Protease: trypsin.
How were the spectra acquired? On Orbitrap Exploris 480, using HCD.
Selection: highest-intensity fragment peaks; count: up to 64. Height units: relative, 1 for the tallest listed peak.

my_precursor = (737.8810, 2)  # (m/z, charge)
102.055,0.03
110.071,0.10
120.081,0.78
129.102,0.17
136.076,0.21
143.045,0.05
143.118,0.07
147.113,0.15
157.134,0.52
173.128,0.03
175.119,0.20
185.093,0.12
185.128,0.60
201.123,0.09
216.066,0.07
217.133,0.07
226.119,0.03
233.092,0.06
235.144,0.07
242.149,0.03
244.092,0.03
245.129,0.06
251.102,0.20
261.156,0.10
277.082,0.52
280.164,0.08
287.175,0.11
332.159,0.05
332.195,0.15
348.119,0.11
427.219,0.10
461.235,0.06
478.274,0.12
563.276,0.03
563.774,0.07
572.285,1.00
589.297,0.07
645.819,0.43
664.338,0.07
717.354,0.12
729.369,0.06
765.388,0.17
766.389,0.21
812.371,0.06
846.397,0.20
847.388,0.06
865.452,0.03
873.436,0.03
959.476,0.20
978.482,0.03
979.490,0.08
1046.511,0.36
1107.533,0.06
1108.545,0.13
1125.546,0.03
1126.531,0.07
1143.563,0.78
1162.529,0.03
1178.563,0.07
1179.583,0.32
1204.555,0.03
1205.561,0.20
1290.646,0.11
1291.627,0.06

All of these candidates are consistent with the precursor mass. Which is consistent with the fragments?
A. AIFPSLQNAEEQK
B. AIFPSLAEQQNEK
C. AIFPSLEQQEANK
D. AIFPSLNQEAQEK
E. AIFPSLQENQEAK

C fits best.

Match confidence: 99%
Marked peaks:
102.055 imm. E
120.081 imm. F
129.102 y1-H2O+
147.113 y1+
157.134 a2+
173.128 SL-CO internal
185.093 PS internal
185.128 b2+
201.123 SL internal
217.133 FP-CO internal
245.129 FP internal
261.156 y2+
332.159 FPS internal
332.195 b3+
427.219 PSLE internal
461.235 y4+
563.276 y10-H2O++
563.774 y10-NH3++
572.285 y10++
589.297 y5+
645.819 y11++
717.354 y6+
729.369 p-NH3++
846.397 y7+
959.476 y8+
1046.511 y9+
1125.546 b10-H2O+
1126.531 b10-NH3+
1143.563 b10+
1290.646 y11+